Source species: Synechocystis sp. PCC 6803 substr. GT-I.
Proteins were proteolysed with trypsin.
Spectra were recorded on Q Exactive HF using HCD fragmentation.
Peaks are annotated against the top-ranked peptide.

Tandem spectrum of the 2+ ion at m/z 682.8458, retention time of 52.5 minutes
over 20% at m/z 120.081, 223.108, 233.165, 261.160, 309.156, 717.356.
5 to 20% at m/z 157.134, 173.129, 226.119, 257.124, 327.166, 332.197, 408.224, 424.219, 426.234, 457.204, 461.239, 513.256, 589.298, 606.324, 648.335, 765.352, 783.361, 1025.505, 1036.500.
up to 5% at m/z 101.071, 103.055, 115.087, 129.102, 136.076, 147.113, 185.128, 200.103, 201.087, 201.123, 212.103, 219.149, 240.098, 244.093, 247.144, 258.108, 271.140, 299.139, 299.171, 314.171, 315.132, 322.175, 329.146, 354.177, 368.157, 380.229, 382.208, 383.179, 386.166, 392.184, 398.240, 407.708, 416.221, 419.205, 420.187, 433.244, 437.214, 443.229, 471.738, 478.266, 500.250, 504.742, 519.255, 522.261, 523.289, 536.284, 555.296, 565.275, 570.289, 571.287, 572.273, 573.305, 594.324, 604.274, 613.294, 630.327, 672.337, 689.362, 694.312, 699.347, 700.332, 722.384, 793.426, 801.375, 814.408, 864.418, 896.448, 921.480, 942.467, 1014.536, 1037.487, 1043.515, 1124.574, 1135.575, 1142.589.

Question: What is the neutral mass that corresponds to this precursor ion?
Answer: Result 1363.677 Da; calc: (m/z − 1.00728) × 2.

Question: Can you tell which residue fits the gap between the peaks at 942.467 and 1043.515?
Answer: Here the gap is 101.048, a match for threonine (T) with its residue mass of 101.048.

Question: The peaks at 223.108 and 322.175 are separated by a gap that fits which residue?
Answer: Spacing 99.067 -> valine (V), residue mass 99.068.

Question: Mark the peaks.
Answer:
  101.071 imm. Q
  120.081 imm. F
  157.134 int LA-28
  173.129 int TV-28
  185.128 int LA
  201.087 int AE
  201.123 int TV
  219.149 int VF-28
  223.108 y2
  226.119 int QP
  233.165 a2
  240.098 int EQ-18
  247.144 int VF
  257.124 int QQ
  258.108 int EQ
  261.160 b2
  309.156 int PQT-18
  314.171 int LAE
  322.175 y3
  327.166 int PQT
  329.146 int AEQ
  332.197 b3
  354.177 int QQP
  368.157 int EQQ-18
  386.166 int EQQ
  426.234 int PQTV
  433.244 a4
  443.229 b4-18
  457.204 int AEQQ
  461.239 b4
  571.287 b5-18
  572.273 b5-17
  573.305 int PQTVF
  589.298 b5
  630.327 y6-18
  648.335 y6
  689.362 a6
  699.347 b6-18
  700.332 b6-17
  717.356 b6
  814.408 b7
  942.467 b8
  1025.505 b9-18
  1043.515 b9
  1124.574 b10-18
  1142.589 b10

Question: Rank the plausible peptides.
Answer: FLAEQQPQTVFG
Match probability: 99%
Competing matches: none